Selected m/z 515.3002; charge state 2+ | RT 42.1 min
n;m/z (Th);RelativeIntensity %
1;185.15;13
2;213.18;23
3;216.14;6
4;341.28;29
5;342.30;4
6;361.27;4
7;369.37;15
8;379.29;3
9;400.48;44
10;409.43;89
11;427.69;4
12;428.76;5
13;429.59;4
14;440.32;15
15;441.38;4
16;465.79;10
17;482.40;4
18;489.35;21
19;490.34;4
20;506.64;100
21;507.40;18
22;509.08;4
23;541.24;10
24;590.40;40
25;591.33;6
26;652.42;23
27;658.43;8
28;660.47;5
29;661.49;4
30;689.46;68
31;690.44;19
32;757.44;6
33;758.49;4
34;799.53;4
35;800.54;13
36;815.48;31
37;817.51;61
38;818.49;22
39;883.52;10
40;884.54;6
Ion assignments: 489.35 -> y4, 590.40 -> y5 +T, 689.46 -> y6 +V, 817.51 -> y7 +Q, 409.43 -> y7^2, 465.79 -> y8^2 +L, 213.18 -> b2 +VL, 341.28 -> b3 +Q, 440.32 -> b4 +V, 541.24 -> b5 +T, 883.52 -> b8 +DVQ, 799.53 -> y7-H2O, 800.54 -> y7-NH3, 400.48 -> y7-H2O^2, 185.15 -> a2, 506.64 -> precursor-H2O^2, 441.38 -> b4 isotope, 490.34 -> y4 isotope, 591.33 -> y5 isotope, 690.44 -> y6 isotope, 818.49 -> y7 isotope, 884.54 -> b8 isotope
Best hit: VLQVTDVQK
Estimated confidence: 0.99
Elemental formula: C45H80N12O15 | Bonds covered: 6 of 8 | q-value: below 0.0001 | Measured neutral mass: 1028.586 Da | Order not shown by the fragments: D6-Q8

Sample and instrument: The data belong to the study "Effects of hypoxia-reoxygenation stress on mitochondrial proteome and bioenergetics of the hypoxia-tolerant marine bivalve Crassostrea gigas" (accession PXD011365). The specimen is from Magallana gigas. Proteolytic enzyme: trypsin. Fragmentation: CID. Low-resolution MS/MS; allow 0.5 m/z on fragment masses.